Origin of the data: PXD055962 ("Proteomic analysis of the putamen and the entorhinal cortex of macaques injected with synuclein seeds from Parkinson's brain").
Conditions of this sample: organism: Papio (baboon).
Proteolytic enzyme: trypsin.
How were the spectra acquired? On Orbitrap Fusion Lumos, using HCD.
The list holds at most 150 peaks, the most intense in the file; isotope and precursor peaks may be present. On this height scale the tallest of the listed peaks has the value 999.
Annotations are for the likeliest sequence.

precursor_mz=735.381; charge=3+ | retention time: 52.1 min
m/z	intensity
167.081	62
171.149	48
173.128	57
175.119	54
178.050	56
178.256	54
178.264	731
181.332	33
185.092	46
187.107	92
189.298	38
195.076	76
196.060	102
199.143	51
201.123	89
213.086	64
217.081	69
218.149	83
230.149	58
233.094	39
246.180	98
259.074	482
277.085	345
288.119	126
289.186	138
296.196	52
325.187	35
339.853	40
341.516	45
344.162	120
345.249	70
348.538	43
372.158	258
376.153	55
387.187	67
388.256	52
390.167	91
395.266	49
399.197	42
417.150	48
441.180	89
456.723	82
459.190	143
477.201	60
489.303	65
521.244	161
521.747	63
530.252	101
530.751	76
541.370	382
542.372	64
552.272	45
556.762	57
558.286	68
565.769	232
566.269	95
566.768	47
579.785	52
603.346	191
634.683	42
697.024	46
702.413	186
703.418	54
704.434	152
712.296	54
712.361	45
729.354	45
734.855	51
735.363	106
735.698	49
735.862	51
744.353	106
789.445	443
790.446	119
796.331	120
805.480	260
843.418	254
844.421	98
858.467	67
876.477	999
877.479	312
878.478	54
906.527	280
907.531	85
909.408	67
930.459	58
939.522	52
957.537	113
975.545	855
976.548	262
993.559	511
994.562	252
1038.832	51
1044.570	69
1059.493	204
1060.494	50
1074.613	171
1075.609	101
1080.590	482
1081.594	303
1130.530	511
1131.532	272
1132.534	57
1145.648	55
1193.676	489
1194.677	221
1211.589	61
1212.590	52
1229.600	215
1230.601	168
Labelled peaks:
  218.149 y2 +AK
  289.186 y3 +A
  388.256 y4 +V
  489.303 y5 +T
  603.346 y6 +N
  702.413 y7 +V
  789.445 y8 +S
  876.477 y9 +S
  975.545 y10 +V
  1074.613 y11 +V
  1145.648 y12 +A
  230.149 b2 +TK
  558.286 b5 +EQA
  744.353 b7 +N(deam)A
  843.418 b8 +V
  930.459 b9 +S
  1059.493 b10 +E
  530.252 b10^2
  1130.530 b11 +A
  565.769 b11^2
  1229.600 b12 +V
  201.123 y2-NH3
  858.467 y9-H2O
  957.537 y10-H2O
  456.723 b9-H2O^2
  521.244 b10-H2O^2
  556.762 b11-H2O^2
  1211.589 b12-H2O
  171.149 int. VV-CO
  187.107 int. VS
  199.143 int. VV
  217.081 int. SE
  288.119 int. SEA
  387.187 int. AVSE
  521.747 b10-H2O^2 iso1
  530.751 b10^2 iso1
  566.269 b11^2 iso1
  566.768 b11^2 iso2
  703.418 y7 iso1
  790.446 y8 iso1
  844.421 b8 iso1
  877.479 y9 iso1
  878.478 y9 iso2
  976.548 y10 iso1
  1060.494 b10 iso1
  1075.609 y11 iso1
  1131.532 b11 iso1
  1132.534 b11 iso2
  1212.590 b12-H2O iso1
  1230.601 b12 iso1
First choice: TKEQAN(deam)AVSEAVVSSVNTVAAK [95%]
Monoisotopic mass: 2203.1332 Da; Matched intensity: 50%; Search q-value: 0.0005; Order taken from the database: T1-K2, E3-A5, N6-A7, A21-K22